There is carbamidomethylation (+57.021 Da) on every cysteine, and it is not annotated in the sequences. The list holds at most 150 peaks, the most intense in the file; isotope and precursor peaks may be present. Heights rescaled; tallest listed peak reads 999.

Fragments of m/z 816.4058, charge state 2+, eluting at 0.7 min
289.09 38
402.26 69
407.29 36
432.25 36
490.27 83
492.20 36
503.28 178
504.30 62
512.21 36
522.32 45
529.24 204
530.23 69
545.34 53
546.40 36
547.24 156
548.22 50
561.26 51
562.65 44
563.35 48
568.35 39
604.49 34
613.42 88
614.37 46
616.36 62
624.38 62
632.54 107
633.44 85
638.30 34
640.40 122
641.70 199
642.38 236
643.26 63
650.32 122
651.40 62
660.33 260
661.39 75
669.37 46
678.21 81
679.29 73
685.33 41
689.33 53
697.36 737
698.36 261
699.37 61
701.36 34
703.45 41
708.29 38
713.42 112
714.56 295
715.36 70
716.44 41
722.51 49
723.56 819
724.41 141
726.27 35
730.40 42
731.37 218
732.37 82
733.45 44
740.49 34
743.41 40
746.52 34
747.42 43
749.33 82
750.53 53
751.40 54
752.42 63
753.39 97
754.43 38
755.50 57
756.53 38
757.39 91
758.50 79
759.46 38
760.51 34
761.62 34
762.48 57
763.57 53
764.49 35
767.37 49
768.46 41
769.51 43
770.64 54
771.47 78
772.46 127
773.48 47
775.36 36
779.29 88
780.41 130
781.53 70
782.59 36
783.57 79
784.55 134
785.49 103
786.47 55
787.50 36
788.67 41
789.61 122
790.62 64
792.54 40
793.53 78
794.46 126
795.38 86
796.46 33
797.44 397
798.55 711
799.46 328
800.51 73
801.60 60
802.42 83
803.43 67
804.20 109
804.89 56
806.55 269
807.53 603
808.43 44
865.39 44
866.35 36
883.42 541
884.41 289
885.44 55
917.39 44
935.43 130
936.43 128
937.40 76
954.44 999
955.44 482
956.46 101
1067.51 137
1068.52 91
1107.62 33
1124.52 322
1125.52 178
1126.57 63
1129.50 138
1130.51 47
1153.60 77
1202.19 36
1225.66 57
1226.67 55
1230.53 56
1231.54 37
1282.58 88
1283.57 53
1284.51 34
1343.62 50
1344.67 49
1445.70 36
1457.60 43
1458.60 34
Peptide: SVYGTGIAADGHTLNR (99%)
Modified residues: none
Formula: C69H110N22O24
Theoretical neutral mass: 1630.8063 Da
Precursor error: -5.7 ppm
Bonds covered: 13 of 15
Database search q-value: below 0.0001
Measured neutral mass: 1630.797 Da
Order taken from the database: S1-V2, A9-D10
Peaks accounted for: 289.09 -> y2, 402.26 -> y3, 490.27 -> b5-H2O, 503.28 -> y4, 504.30 -> y4 13C, 547.24 -> b6-H2O, 548.22 -> b6-H2O 13C, 613.42 -> y12++, 640.40 -> y5, 650.32 -> a7, 660.33 -> b7-H2O, 661.39 -> b7-H2O 13C, 678.21 -> b7, 697.36 -> y6, 698.36 -> y6 13C, 723.56 -> y14++, 731.37 -> b8-H2O, 732.37 -> b8-H2O 13C, 749.33 -> b8, 794.46 -> y7-H2O, 802.42 -> b9-H2O, 807.53 -> parent-H2O++, 865.39 -> y8-H2O, 883.42 -> y8, 884.41 -> y8 13C, 917.39 -> b10-H2O, 935.43 -> b10, 954.44 -> y9, 955.44 -> y9 13C, 1067.51 -> y10, 1068.52 -> y10 13C, 1124.52 -> y11, 1125.52 -> y11 13C, 1129.50 -> b12, 1130.51 -> b12 13C, 1225.66 -> y12, 1226.67 -> y12 13C, 1230.53 -> b13, 1231.54 -> b13 13C, 1282.58 -> y13, 1283.57 -> y13 13C, 1343.62 -> b14, 1344.67 -> b14 13C, 1445.70 -> y14, 1457.60 -> b15, 1458.60 -> b15 13C

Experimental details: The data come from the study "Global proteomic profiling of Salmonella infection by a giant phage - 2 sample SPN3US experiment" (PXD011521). For digestion, trypsin was used. Spectrometer: LTQ Orbitrap Velos. Expect fragment mass errors of up to 0.5 m/z.